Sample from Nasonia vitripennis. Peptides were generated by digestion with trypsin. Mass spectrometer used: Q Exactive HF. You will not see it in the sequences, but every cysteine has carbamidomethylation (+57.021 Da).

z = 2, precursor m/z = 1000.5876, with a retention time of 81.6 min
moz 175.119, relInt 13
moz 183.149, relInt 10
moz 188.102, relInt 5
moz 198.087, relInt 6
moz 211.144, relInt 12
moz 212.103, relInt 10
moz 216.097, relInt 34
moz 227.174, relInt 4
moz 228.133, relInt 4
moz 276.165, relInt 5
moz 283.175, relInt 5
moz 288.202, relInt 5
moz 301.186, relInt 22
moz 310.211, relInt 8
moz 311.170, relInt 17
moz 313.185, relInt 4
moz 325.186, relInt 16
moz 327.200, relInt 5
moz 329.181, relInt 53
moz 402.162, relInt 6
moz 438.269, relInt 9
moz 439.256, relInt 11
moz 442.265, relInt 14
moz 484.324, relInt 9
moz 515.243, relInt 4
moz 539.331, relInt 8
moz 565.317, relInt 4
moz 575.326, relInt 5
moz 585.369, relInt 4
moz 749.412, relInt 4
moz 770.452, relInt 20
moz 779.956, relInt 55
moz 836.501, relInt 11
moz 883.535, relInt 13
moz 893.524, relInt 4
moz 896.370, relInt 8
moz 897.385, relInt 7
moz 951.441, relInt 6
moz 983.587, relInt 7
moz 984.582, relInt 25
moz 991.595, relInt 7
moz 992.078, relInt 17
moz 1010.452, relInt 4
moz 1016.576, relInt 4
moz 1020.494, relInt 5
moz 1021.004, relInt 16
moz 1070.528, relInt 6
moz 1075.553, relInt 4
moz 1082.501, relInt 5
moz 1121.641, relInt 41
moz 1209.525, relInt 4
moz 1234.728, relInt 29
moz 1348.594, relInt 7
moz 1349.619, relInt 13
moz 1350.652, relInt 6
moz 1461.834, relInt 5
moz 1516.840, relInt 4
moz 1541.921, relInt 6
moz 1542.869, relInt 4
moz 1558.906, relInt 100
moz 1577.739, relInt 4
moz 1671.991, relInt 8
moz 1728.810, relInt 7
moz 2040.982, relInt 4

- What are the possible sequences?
  * NTLLPNILHTIGQTPLVR [0.99]

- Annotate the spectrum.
  y1	175.119
internal LP-CO	183.149
a2	188.102
b2-H2O	198.087
internal LP	211.144
internal PN	212.103
b2	216.097
internal LL	227.174
internal NI	228.133
a3	301.186
internal PLV	310.211
b3-H2O	311.170
internal LPN	325.186
b3	329.181
internal LLPN	438.269
b4	442.265
y4	484.324
internal PNILH	575.326
y5	585.369
b7-NH3	749.412
y7	770.452
y14^2	779.956
y15^2	836.501
y8	883.535
y9	984.582
precursor-NH3^2	992.078
y10	1121.641
y11	1234.728
b14	1516.840
y14	1558.906
y15	1671.991